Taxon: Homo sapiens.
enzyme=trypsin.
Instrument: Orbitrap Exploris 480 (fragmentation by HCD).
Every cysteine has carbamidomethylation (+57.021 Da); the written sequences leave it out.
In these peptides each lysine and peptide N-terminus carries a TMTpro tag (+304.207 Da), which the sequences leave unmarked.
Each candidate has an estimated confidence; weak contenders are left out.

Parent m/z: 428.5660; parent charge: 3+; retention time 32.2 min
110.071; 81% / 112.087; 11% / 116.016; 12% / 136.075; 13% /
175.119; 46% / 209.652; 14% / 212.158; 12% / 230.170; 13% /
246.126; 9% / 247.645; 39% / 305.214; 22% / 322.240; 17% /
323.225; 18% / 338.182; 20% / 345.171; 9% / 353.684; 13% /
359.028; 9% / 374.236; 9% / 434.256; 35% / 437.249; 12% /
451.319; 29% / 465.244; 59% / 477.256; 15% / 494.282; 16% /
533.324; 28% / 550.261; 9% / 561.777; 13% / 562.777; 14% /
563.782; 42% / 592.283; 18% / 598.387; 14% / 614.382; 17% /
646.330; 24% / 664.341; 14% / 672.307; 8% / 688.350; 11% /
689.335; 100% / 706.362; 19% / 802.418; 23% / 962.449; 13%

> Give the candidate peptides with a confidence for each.
CIPDRYR
Estimated probability: 99%

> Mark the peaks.
y1	175.119
y2	338.182
y3	494.282
y3^2	247.645
y5	706.362
y5^2	353.684
b1	465.244
y3-NH3	477.256
y4-NH3	592.283
y5-H2O	688.350
y5-NH3	689.335
y5-NH3^2	345.171
y6-NH3	802.418
a1	437.249
immonium R-NH3	112.087
immonium Y	136.075
whole tag	305.214

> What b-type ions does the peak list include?
b1.

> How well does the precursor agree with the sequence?
We calculate m/z 428.5665, so the error is -1.2 ppm.

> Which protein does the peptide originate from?
Sclerostin (SOST, Q9BQB4), residues 134 to 140.

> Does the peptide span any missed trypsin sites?
1: after R5.